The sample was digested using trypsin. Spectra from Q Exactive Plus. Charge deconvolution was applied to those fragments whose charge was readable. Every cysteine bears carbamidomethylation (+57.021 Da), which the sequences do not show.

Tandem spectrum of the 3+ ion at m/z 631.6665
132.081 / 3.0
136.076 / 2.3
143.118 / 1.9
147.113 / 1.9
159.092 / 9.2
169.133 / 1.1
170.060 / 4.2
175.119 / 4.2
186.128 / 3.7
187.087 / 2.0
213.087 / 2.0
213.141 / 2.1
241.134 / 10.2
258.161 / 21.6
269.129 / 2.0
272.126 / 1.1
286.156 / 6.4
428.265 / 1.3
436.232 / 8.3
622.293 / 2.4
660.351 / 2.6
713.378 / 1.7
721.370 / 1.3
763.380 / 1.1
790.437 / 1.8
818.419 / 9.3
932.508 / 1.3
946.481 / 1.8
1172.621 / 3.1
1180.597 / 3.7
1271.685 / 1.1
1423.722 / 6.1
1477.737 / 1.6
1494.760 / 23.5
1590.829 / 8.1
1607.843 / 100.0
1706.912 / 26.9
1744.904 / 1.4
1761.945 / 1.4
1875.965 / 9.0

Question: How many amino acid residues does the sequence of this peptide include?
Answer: 17 residues.

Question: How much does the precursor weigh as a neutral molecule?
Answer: Neutral mass: 1891.978 Da; formula: (m/z − 1.00728) × 3.

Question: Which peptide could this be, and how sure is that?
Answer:
1. WVLASRPHGAPVADNFR	almost certain, 99%

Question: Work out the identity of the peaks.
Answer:
y1	175.119
y3	436.232
y5	622.293
y6	721.370
y7	818.419
y9	946.481
y11	1180.597
y13	1423.722
y14	1494.760
y15	1607.843
y16	1706.912
b2	286.156
b11	1172.621
b12	1271.685
y14-NH3	1477.737
y15-NH3	1590.829
a2	258.161
int(LASR)	428.265
immonium W	159.092

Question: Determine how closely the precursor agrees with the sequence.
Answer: m/z (calc) = 631.6675; error = -1.5 ppm.